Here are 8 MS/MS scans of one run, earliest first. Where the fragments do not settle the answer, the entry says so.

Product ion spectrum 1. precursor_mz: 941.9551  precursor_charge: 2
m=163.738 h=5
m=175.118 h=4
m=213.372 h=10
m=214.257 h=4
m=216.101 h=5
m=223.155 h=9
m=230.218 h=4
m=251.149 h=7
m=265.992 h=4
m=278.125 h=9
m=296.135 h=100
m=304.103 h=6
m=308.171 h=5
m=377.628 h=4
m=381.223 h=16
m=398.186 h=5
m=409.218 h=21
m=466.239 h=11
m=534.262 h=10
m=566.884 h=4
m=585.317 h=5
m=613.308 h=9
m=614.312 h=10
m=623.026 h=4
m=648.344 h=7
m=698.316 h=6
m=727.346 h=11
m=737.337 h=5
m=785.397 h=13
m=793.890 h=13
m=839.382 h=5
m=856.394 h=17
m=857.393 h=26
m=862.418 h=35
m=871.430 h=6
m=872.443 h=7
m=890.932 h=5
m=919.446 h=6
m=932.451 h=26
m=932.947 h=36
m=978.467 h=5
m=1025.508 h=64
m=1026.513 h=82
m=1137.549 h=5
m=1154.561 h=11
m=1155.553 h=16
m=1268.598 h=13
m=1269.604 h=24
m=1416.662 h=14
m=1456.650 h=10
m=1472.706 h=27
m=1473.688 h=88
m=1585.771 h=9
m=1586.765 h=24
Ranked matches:
#1 TGHIGFNEPGSHLNSGTR isolated at M+2 (confidence 98%)
Precursor neutral mass: 1881.896 Da (M+2 peak)
Matched peaks: {"b3": 296.14, "y10 isotope": 1026.51, "y10": 1025.51, "precursor-NH3++ isotope": 932.95, "b8 isotope": 857.39, "precursor-NH3++": 932.45, "y12 isotope": 1269.60, "y15 isotope": 1586.77, "b4": 409.22, "b8": 856.39, "a4": 381.22, "y12": 1268.60, "y11": 1154.56, "b5": 466.24, "b7": 727.35, "y5": 534.26, "b6 isotope": 614.31, "b3-H2O": 278.13, "y15": 1585.77, "b6": 613.31, "HI-CO internal": 223.16, "HI internal": 251.15, "y8": 871.43, "a6": 585.32, "GHI internal": 308.17, "y1": 175.12}

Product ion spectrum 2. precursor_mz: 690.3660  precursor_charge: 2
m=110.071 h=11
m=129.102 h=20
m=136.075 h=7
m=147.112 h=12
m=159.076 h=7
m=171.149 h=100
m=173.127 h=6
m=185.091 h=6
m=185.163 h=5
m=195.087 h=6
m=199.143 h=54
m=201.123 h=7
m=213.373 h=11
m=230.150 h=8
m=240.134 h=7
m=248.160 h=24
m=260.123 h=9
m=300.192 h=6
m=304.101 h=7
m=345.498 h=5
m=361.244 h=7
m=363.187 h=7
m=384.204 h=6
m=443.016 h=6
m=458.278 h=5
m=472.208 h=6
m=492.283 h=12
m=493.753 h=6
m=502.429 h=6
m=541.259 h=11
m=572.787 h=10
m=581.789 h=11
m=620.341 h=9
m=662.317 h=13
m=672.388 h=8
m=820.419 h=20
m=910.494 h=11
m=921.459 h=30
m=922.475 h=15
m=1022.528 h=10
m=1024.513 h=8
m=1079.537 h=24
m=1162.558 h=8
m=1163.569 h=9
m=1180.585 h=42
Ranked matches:
#1 VVTGTTEAQMITK isolated at M+1 (confidence 99%)
Precursor neutral mass: 1378.717 Da (M+1 peak)
Matched peaks: {"a2": 171.15, "b2": 199.14, "y11": 1180.59, "y2": 248.16, "y10": 1079.54, "y1-H2O": 129.10, "y7": 820.42, "y1": 147.11, "y4": 492.28, "y11-H2O++": 581.79, "y5": 620.34, "TGT internal": 260.12, "y11-NH3": 1163.57, "y2-H2O": 230.15, "y3": 361.24, "TG internal": 159.08, "VT internal": 201.12, "VT-CO internal": 173.13, "b3": 300.19}

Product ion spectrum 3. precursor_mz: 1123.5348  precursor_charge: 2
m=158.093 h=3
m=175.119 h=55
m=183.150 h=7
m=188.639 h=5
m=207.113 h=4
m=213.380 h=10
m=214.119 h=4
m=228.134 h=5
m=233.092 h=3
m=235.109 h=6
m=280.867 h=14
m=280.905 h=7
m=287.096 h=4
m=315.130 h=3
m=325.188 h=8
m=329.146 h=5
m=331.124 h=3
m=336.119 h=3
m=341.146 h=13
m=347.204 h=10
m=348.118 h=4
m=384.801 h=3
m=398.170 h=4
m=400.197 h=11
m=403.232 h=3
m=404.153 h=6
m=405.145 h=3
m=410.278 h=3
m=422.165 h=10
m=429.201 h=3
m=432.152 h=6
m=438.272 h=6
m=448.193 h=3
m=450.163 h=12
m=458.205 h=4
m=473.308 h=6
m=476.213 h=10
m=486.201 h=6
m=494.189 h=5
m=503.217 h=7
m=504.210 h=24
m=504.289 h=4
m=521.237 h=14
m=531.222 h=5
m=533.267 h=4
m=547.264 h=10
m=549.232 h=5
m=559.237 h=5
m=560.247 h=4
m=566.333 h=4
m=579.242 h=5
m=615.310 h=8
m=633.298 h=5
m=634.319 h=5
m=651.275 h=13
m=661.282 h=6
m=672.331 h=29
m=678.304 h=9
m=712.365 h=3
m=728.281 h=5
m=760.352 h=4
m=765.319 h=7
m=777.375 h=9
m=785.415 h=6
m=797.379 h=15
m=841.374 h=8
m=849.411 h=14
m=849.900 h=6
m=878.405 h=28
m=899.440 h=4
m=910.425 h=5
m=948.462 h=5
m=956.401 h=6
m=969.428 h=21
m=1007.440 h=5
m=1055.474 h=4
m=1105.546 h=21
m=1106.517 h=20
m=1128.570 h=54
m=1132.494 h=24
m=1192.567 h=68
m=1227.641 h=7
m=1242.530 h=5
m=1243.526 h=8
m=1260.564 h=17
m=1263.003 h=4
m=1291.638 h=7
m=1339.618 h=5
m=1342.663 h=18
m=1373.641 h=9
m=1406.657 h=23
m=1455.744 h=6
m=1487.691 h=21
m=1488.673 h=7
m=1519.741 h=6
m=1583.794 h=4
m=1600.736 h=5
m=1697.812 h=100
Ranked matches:
#1 GGN[Deamidated]GYVPINLQYGDYTADTAR (confidence 90%)
Precursor neutral mass: 2245.055 Da
Matched peaks: {"y15": 1697.81, "y1": 175.12, "y10": 1132.49, "y9": 969.43, "y13": 1487.69, "y7": 797.38, "a6": 521.24, "y15++": 849.41, "b5": 450.16, "y3": 347.20, "a5": 422.17, "y12": 1373.64, "y11-NH3": 1243.53, "PIN internal": 325.19, "b5-H2O": 432.15, "PINL internal": 438.27, "b6": 549.23, "y6": 634.32, "y11-H2O": 1242.53, "b6-H2O": 531.22, "b4": 287.10, "PINLQ internal": 566.33, "y5": 533.27, "N[Deamidated]GY internal": 336.12, "y1-NH3": 158.09}

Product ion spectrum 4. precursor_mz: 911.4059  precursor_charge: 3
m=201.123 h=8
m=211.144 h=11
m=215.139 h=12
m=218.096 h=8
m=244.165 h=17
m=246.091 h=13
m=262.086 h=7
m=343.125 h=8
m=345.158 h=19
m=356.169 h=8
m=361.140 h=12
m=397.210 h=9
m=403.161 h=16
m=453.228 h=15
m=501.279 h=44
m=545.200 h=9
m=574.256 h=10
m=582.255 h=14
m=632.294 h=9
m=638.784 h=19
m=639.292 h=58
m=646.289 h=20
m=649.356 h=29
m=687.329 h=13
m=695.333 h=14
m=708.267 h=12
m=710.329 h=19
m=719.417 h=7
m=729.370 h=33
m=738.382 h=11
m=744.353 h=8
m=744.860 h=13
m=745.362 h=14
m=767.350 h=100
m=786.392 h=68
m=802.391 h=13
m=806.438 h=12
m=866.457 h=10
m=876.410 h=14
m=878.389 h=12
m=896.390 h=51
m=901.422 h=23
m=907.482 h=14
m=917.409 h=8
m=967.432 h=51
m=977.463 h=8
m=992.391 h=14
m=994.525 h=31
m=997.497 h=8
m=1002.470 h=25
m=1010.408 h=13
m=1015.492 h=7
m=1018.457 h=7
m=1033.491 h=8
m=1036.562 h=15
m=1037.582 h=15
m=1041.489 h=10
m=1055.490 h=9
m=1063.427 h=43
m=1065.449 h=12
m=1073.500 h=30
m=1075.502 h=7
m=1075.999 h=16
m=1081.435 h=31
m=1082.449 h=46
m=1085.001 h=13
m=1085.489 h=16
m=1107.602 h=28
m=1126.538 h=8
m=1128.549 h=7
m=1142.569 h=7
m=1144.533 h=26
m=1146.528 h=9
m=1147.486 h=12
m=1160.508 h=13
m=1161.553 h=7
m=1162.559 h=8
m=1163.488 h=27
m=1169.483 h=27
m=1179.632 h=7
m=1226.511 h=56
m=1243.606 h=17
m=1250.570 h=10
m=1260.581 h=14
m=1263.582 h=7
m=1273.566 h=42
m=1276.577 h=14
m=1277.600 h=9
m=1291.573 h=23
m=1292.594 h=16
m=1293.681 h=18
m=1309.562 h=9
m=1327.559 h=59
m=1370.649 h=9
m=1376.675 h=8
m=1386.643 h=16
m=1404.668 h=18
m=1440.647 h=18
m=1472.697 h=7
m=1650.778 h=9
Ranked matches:
#1 EN[Deamidated]GFNYFHAPIITGSDAEGAGEMFR isolated at M+1 (confidence 80%)
#2 ENGFN[Deamidated]YFHAPIITGSDAEGAGEMFR isolated at M+1 (confidence 10%)
Protein match: Asparagine--tRNA ligase (asnS, A0ABY0USP5)
Precursor neutral mass: 2731.196 Da (M+1 peak)
Matched peaks for the first candidate: {"y7": 767.35, "y13": 1327.56, "y5": 639.29, "y12": 1226.51, "y8": 896.39, "y9": 967.43, "y10": 1082.45, "b9-H2O": 1063.43, "b11-H2O": 1273.57, "b9": 1081.44, "y11": 1169.48, "b11": 1291.57, "b11++": 646.29, "y6": 710.33, "y14": 1440.65, "b12": 1404.67, "y20-H2O++": 1076.00, "y24-H2O++": 1292.59, "b12-H2O": 1386.64, "y3": 453.23, "b8-H2O": 992.39, "b13-H2O++ 2nd isotope": 745.36, "b13-H2O++ isotope": 744.86, "y20++": 1085.00, "b8": 1010.41, "IT internal": 215.14, "y8-H2O": 878.39, "b6-H2O": 708.27, "PI internal": 211.14, "y16": 1650.78, "b5-H2O": 545.20, "FHA internal": 356.17, "b13-H2O++": 744.35, "a11": 1263.58}

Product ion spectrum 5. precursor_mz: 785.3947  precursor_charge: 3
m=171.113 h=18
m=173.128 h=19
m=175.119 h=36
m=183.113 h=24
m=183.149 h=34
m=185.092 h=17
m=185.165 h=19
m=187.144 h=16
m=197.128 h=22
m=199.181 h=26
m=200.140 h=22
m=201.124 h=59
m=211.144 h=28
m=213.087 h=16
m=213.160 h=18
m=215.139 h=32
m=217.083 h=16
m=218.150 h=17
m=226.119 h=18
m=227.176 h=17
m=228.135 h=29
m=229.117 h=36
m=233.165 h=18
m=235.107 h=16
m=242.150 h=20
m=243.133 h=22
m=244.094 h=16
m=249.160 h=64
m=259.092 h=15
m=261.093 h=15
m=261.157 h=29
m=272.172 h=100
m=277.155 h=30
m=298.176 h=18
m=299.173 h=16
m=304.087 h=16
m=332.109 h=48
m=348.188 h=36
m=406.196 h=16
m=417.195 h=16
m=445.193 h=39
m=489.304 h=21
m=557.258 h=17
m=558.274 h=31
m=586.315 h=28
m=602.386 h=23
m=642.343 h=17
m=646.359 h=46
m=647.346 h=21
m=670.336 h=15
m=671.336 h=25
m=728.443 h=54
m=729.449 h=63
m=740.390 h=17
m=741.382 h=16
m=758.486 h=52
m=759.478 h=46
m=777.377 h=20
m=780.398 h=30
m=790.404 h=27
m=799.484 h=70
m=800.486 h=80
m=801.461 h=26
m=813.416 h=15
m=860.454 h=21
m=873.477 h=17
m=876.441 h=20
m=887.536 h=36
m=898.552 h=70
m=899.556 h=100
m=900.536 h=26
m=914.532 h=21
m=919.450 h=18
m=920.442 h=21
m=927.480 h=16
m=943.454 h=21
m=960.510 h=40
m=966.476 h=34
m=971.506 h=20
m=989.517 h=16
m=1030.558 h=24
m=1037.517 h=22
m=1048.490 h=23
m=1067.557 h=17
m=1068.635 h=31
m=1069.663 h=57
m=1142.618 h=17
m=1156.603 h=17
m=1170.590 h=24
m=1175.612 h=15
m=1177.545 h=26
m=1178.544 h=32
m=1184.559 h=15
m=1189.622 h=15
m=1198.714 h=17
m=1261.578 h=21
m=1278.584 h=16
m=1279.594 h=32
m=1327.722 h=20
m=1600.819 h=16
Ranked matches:
#1 IYRDIEEEETWEGVISAIAK isolated at M+3 (confidence 99%)
Precursor neutral mass: 2353.162 Da (M+3 peak)
Matched peaks: {"a2": 249.16, "y2-NH3": 201.12, "y8": 758.49, "y9": 887.54, "b10 isotope": 1279.59, "b9 isotope": 1178.54, "b2": 277.16, "b6": 790.40, "b9": 1177.55, "b8": 1048.49, "y6": 602.39, "y2-H2O": 200.14, "b10-NH3": 1261.58, "y5": 489.30, "b7": 919.45, "y2": 218.15, "b10": 1278.58}

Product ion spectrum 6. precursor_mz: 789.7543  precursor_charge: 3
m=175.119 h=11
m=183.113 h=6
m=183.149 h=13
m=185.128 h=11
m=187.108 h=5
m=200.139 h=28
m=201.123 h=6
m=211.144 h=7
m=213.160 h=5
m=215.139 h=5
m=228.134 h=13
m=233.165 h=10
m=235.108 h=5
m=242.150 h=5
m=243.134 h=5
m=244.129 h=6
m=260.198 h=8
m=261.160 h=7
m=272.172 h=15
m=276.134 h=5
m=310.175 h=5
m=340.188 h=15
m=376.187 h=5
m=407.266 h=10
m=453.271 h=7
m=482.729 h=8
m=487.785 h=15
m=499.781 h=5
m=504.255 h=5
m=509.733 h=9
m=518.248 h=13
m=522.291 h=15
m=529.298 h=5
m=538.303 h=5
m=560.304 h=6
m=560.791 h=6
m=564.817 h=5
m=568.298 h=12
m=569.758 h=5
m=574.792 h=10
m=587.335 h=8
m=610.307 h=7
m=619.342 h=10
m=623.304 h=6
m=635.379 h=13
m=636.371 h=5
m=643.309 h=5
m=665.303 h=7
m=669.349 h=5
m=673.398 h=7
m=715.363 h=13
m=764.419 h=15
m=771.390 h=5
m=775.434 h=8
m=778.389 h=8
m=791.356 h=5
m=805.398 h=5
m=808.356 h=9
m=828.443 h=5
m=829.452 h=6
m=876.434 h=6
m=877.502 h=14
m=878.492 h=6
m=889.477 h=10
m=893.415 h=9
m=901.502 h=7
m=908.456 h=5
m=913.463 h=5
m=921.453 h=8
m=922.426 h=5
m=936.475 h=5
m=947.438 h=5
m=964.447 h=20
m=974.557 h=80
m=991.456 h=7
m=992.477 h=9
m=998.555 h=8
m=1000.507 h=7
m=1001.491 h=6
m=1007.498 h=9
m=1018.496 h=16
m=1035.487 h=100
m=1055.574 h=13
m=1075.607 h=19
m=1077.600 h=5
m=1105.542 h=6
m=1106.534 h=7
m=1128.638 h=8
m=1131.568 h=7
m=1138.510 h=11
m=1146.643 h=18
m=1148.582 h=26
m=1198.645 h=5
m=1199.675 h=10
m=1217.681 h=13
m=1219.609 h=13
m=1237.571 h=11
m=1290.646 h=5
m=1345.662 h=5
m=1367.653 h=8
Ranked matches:
#1 NIQDGHLDAAIAATPLEIDFIK isolated at M+2 (confidence 99%)
Precursor neutral mass: 2366.241 Da (M+2 peak)
Matched peaks: {"b10": 1035.49, "y8": 974.56, "a2": 200.14, "b11": 1148.58, "b9": 964.45, "y9": 1075.61, "y10": 1146.64, "y8++": 487.79, "y4": 522.29, "PLE internal": 340.19, "y6": 764.42, "y7": 877.50, "b2": 228.13, "b10++": 518.25, "y5": 635.38, "b12": 1219.61, "PL-CO internal": 183.15, "y11": 1217.68, "PLEIDF internal": 715.36, "PLEID internal": 568.30, "AI internal": 185.13, "y11-H2O": 1199.68, "y3": 407.27, "FI-CO internal": 233.17, "b11++": 574.79, "b8": 893.42, "b10-NH3++": 509.73, "a10": 1007.50, "b9++": 482.73, "b7": 778.39, "y2": 260.20, "y10-H2O": 1128.64, "PL internal": 211.14, "FI internal": 261.16, "PLEI internal": 453.27, "b6": 665.30, "b12++": 610.31, "AAT internal": 244.13, "y9-H2O++": 529.30, "y10-H2O++": 564.82, "LE-CO internal": 215.14, "b13": 1290.65, "LE internal": 243.13, "IDF internal": 376.19, "IQ internal": 242.15, "y9++": 538.30}

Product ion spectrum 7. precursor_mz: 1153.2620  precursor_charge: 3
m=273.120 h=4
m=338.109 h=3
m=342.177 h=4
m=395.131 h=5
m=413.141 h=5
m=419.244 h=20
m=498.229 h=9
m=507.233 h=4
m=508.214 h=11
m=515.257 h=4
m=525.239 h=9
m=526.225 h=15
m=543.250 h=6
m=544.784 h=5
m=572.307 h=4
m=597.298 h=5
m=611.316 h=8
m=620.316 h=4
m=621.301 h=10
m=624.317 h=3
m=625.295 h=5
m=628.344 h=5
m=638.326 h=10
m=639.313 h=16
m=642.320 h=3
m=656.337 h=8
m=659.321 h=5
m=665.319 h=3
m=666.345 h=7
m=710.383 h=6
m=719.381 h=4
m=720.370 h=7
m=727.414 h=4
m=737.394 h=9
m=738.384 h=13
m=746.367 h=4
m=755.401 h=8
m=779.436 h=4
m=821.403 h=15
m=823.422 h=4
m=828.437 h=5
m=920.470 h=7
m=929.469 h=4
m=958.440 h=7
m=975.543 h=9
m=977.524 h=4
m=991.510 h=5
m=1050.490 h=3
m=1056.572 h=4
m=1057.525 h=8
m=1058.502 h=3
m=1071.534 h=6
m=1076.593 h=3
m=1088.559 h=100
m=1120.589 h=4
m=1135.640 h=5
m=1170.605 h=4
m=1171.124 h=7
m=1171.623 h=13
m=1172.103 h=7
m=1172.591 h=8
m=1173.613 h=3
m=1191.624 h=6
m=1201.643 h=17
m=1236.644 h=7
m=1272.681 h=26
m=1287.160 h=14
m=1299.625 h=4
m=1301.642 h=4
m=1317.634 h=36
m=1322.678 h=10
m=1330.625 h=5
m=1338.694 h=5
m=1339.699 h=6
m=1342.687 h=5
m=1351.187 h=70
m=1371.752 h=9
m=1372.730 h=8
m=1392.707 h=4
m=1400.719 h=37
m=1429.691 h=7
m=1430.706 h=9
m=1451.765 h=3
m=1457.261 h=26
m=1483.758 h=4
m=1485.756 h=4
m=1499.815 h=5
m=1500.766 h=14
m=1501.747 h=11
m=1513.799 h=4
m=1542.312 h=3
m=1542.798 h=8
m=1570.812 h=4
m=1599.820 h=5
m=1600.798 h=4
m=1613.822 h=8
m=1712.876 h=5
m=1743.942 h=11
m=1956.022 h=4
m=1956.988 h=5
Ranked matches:
#1 GGSNGGLLVGATMTQRPDLMQVALPAVGVMDMLR isolated at M+2 (confidence 99%)
Precursor neutral mass: 3456.764 Da (M+2 peak)
Matched peaks: {"y10": 1088.56, "y25++": 1351.19, "y26++": 1400.72, "y12": 1272.68, "y27++": 1457.26, "y3": 419.24, "y11": 1201.64, "b8-NH3": 639.31, "y7": 821.40, "b7-NH3": 526.23, "y23++": 1287.16, "b16": 1500.77, "y21++ isotope": 1171.62, "b9-NH3": 738.38, "y16": 1743.94, "b8-H2O": 638.33, "y24++": 1322.68, "y13": 1371.75, "b9-H2O": 737.39, "b7-H2O": 525.24, "b9": 755.40, "b8": 656.34, "y15-NH3": 1613.82, "y22++": 1236.64, "y8": 920.47, "y21++": 1171.12, "b7": 543.25, "y10-NH3": 1071.53, "y10++": 544.78, "y14": 1499.82, "b6-NH3": 413.14, "a8": 628.34, "y9": 991.51, "b20": 1956.99, "y25-NH3++": 1342.69, "y30++": 1570.81, "NGGL internal": 342.18, "a7": 515.26, "b16-NH3": 1483.76, "y6-H2O": 746.37, "y28++": 1513.80, "y19++": 1056.57, "a9": 727.41, "y18": 1956.02, "y20++": 1120.59, "y29++": 1542.31, "y5": 665.32}

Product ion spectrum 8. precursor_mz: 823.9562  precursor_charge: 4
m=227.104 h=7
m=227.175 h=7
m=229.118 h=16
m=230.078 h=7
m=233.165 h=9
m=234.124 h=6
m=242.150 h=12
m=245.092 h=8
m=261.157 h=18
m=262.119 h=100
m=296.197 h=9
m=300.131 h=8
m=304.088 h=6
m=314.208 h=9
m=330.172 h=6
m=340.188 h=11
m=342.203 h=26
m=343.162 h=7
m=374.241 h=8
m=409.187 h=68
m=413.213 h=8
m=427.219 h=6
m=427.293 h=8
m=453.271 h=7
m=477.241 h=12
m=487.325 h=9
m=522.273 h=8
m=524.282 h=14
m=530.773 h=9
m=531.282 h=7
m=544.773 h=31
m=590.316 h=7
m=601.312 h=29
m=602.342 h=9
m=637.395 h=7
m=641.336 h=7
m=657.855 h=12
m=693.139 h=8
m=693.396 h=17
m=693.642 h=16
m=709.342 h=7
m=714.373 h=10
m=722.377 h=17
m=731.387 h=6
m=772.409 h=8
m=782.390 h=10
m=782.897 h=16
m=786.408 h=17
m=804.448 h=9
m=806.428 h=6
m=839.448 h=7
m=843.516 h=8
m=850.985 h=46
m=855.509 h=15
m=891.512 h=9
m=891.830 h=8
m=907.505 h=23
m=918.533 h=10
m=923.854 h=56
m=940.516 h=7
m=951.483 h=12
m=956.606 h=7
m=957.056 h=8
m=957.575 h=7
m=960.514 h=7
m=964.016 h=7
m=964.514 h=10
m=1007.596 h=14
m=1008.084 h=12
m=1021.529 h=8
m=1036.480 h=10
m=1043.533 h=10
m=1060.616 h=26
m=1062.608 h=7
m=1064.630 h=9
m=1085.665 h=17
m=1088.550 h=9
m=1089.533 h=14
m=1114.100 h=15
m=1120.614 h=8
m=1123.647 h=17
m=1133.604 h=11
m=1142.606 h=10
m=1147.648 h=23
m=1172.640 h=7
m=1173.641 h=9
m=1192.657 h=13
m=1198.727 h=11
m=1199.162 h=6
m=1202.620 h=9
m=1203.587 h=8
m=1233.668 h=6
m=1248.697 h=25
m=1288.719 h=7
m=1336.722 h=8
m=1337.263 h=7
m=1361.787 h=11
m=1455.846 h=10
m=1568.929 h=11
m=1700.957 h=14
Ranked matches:
#1 FNFLPPSIEPTATGHIIEQIEIIKDILNK isolated at M+2 (confidence 99%)
Precursor neutral mass: 3291.796 Da (M+2 peak)
Matched peaks: {"b2": 262.12, "b3": 409.19, "y25+++": 923.85, "b5-H2O": 601.31, "DIL internal": 342.20, "y2": 261.16, "y20++": 1123.65, "y9": 1085.67, "y13": 1568.93, "IEP internal": 340.19, "y10": 1198.73, "b10": 1142.61, "y12": 1455.85, "y24+++": 891.51, "y5": 602.34, "y4": 487.33, "b2-NH3": 245.09, "b4": 522.27, "y3": 374.24, "y8": 956.61, "a2": 234.12, "PSIE internal": 427.22}

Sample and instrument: The sample originates from Maribacter sp. MAR_2009_72. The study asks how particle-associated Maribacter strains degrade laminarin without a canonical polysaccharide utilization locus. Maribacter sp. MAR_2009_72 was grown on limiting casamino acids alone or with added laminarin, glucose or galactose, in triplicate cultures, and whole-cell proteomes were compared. Recorded for this sample: strain: MAR_2009_72 (DSM 29384); material: cells; medium: HaHa_100V with 0.3 g/L casamino acids; treatment: galactose; dose: 2 g/L; time: harvest at OD600 0.25. The protein sample was treated with trypsin for digestion. The instrument in this experiment was Q Exactive HF; ions were fragmented by HCD.